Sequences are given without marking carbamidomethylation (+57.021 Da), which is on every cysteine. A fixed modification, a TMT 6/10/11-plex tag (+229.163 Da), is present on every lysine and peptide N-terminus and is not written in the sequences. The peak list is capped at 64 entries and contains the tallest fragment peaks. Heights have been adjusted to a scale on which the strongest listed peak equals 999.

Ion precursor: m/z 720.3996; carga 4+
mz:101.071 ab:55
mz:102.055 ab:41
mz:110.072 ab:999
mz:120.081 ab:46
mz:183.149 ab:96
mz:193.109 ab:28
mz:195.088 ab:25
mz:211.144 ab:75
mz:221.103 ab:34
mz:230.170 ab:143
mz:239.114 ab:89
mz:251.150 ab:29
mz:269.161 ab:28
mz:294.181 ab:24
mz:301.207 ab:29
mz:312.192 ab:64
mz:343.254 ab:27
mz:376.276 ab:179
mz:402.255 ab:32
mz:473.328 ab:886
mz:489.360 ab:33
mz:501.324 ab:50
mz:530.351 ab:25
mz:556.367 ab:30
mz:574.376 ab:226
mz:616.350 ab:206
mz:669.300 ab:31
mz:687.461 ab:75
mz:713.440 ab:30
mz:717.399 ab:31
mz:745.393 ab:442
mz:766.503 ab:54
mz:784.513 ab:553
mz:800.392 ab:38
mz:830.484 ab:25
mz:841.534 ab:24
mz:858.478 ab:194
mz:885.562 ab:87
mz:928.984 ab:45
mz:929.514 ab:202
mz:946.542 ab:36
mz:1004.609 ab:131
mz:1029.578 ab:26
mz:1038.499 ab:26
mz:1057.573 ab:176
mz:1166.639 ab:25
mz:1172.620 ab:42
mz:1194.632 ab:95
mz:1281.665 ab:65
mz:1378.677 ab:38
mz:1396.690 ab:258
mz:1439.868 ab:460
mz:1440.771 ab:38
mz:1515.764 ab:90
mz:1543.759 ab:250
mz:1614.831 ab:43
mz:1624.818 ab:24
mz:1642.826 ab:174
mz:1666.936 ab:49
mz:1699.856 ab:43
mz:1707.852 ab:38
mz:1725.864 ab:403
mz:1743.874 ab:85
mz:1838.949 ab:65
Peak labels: 376.276 (y1 +K); 473.328 (y2 +P); 574.376 (y3 +T); 687.461 (y4 +L); 784.513 (y5 +P); 885.562 (y6 +T); 301.207 (b1 +A); 402.255 (b2 +T); 501.324 (b3 +V); 616.350 (b4 +D); 745.393 (b5 +E); 858.478 (b6 +I); 929.514 (b7 +A); 1057.573 (b8 +Q); 1194.632 (b9 +H); 1281.665 (b10 +S); 1396.690 (b11 +D); 1543.759 (b12 +F); 1642.826 (b13 +V); 1743.874 (b14 +T); 928.984 (b15^2 +L); 556.367 (y3-H2O); 766.503 (y5-H2O); 1004.609 (y7-H2O); 1666.936 (y13-H2O); 1378.677 (b11-H2O); 1624.818 (b13-H2O); 1725.864 (b14-H2O); 1838.949 (b15-H2O); 717.399 (a5); 830.484 (a6); 1029.578 (a8); 1166.639 (a9); 1515.764 (a12); 1614.831 (a13); 183.149 (internal-PL-CO); 211.144 (internal-PL); 221.103 (internal-HT-H2O); 239.114 (internal-HT); 251.150 (internal-LH); 294.181 (internal-TPL-H2O); 312.192 (internal-TPL); 101.071 (imm(Q)); 102.055 (imm(E)); 110.072 (imm(H)); 120.081 (imm(F)); 230.170 (intact tag)
Likeliest peptide: ATVDEIAQHSDFVTLHTPLTPK
Confidence: confident
Calculated mass: 2877.5642 Da; Bonds covered: 21 of 21

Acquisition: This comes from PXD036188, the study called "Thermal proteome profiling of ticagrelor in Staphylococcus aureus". The analysed material came from Staphylococcus aureus. Conditions of this sample: tmt mix: ticagrelor doses and temperatures (2D thermal proteome profiling). Proteolysis: trypsin. Measurements were performed with Q Exactive as the instrument.